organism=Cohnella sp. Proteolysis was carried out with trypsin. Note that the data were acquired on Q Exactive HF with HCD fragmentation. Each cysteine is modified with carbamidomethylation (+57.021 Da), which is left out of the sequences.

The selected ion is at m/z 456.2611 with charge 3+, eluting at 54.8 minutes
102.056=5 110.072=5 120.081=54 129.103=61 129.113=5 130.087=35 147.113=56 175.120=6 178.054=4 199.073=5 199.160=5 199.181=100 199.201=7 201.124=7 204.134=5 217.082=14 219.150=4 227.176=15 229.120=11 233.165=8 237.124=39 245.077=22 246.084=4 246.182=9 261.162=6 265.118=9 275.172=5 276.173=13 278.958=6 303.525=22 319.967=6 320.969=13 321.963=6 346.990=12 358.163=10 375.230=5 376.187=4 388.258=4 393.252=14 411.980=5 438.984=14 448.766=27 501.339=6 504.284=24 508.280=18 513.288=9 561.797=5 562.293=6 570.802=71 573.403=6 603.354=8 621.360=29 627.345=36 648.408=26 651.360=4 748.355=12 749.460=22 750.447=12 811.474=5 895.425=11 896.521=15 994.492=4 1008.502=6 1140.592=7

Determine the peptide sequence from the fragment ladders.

The neutral mass calculated from the precursor m/z 456.2611 and charge 3+ is 1365.761 Da.

y-ion ladder, read starting at the C-terminus, from H2O plus a proton (19.018):
y1 147.113: +128.095 = K
y2 246.182: +99.069 = V
y3 393.252: +147.070 = F
y4 508.280: +115.028 = D
y5 621.360: +113.080 = L/I
y6 749.460: +128.100 = K
y7 896.521: +147.061 = F
y9 1140.592: +244.071 = a gap consistent with D + E, or M(+15.99) + P
Spacing between the final y ion and MH+: 226.18 = possibly L/I + L/I

Combined: [gap 226.18][gap 244.071]FKLDFVK. These steps give only the mass of each gap. Mass does not tell L from I, so L stands for either.

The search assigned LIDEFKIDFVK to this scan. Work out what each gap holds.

226.18 Da is LI, whose residues add up to 226.168.
244.071 Da is DE, whose residues add up to 244.070.
The whole peptide comes to 1365.754 Da, against 1365.761 measured.

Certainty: 99%
What each peak is: imm. E at 102.056, imm. F at 120.081, y1-H2O at 129.103, y1-NH3 at 130.087, y1 at 147.113, a2 at 199.181, int(ID-CO) at 201.124, int(DE-CO) at 217.082, b2 at 227.176, int(ID) at 229.120, int(DE) at 245.077, y2 at 246.182, int(FK) at 276.173, int(IDE) at 358.163, y6(2+) at 375.230, int(IDF) at 376.187, y3 at 393.252, y7(2+) at 448.766, y8-H2O(2+) at 504.284, y4 at 508.280, y8(2+) at 513.288, y9-H2O(2+) at 561.797, y9-NH3(2+) at 562.293, y9(2+) at 570.802, y5-H2O at 603.354, y5 at 621.360, y10(2+) at 627.345, y6 at 749.460, y7 at 896.521, y9 at 1140.592